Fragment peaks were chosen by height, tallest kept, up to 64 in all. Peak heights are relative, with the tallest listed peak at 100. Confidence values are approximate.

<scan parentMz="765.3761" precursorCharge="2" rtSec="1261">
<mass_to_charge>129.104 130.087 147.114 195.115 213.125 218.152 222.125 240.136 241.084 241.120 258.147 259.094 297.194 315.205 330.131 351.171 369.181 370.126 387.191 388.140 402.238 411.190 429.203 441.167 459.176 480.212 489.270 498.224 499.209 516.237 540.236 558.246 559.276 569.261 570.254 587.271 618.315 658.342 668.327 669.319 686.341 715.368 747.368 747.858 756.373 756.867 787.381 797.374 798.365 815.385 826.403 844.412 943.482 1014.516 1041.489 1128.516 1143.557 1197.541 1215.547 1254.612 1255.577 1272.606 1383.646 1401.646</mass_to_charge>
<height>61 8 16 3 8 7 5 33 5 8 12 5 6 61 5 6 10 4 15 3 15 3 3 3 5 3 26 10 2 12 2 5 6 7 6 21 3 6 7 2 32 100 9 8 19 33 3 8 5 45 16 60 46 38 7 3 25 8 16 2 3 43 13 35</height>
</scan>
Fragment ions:
147.11,y(1)
218.15,y(2)
315.21,y(3)
402.24,y(4)
489.27,y(5)
618.32,y(6)
715.37,y(7)
844.41,y(8)
943.48,y(9)
1014.52,y(10)
1143.56,y(11)
1272.61,y(12)
1401.65,y(13)
258.15,b(2)
387.19,b(3)
516.24,b(4)
587.27,b(5)
686.34,b(6)
815.39,b(7)
1041.49,b(9)
1128.52,b(10)
1215.55,b(11)
1383.65,b(13)
129.10,y(1)-18
130.09,y(1)-17
297.19,y(3)-18
826.40,y(8)-18
1255.58,y(12)-17
240.14,b(2)-18
241.12,b(2)-17
369.18,b(3)-18
498.22,b(4)-18
499.21,b(4)-17
569.26,b(5)-18
668.33,b(6)-18
669.32,b(6)-17
797.37,b(7)-18
798.37,b(7)-17
1197.54,b(11)-18
559.28,a(5)
658.34,a(6)
756.37,parent-18^2
756.87,parent-17^2
241.08,internal EE-18
259.09,internal EE
330.13,internal EEA
370.13,internal EEE-18
388.14,internal EEE
429.20,internal EEAV
459.18,internal EEEA
Proposed sequence: KEEEAVEPQ(+0.98)SSPAK
Estimated confidence: very strong
Modifications: deamidation on Q9 | Elemental formula: C64H104N16O27 | Mass error: +7.8 ppm | Order not shown by the fragments: none

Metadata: Species sampled: Homo sapiens. For digestion, trypsin was used. The experiment used HCD for fragmentation.